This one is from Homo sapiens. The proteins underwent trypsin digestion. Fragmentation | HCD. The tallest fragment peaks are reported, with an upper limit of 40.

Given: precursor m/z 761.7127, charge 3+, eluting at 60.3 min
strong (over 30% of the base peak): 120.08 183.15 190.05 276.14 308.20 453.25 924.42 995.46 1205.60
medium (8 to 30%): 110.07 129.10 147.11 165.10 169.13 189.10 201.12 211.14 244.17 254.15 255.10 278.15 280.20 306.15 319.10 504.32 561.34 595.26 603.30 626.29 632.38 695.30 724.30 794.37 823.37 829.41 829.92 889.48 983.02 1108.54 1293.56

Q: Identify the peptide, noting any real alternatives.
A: (ac)-M(ox)EPPLPVGAQPLATVEGMEMK
Certainty: near certain

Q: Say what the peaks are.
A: {"y1-H2O": 129.10, "y1": 147.11, "PL-CO internal": 183.15, "b1": 190.05, "TV internal": 201.12, "PL internal": 211.14, "PVG internal": 254.15, "b2-CH4SO": 255.10, "y2": 278.15, "PPL internal": 308.20, "b2": 319.10, "PVGAQ internal": 453.25, "PPLPV internal": 504.32, "PPLPVG internal": 561.34, "y5": 595.26, "y11++": 603.30, "b5": 626.29, "y6": 724.30, "y7": 823.37, "y8": 924.42, "y19++": 983.02, "y9": 995.46, "y10": 1108.54, "y11": 1205.60}

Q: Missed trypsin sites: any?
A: No missed cleavages.

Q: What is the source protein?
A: Inositol polyphosphate 5-phosphatase OCRL (OCRL, Q01968), residues 1 to 21.